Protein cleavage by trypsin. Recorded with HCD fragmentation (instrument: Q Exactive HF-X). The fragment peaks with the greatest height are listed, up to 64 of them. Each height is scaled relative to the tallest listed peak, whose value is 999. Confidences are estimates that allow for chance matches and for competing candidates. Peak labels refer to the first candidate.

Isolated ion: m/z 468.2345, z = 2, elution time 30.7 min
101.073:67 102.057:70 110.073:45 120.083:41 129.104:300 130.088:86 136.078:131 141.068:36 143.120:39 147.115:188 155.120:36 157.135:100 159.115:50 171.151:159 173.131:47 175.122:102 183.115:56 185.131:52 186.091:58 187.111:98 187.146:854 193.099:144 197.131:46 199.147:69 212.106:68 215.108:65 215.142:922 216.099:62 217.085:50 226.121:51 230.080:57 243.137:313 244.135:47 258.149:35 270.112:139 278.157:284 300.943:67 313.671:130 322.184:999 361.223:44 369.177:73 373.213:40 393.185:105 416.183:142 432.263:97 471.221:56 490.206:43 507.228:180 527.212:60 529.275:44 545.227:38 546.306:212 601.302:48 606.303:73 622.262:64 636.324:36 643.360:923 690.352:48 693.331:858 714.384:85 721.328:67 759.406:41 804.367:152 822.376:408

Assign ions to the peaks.
147.115 -> y1+ +K; 278.157 -> y2+ +M; 393.185 -> y3+ +D; 507.228 -> y4+ +N; 606.303 -> y5+ +V; 693.331 -> y6+ +S; 822.376 -> y7+ +E; 243.137 -> b2+ +IE; 129.104 -> y1-H2O+; 130.088 -> y1-NH3+; 490.206 -> y4-NH3+; 804.367 -> y7-H2O+; 215.142 -> a2+; 416.183 -> internal-SVND; 102.057 -> immonium E

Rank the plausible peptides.
IESVNDMK
Probability correct: 0.99

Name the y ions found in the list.
y1, y2, y3, y4, y5, y6 and y7.

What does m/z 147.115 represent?
Peak m/z 147.115 -> y1+: the last residue (K), charge 1+.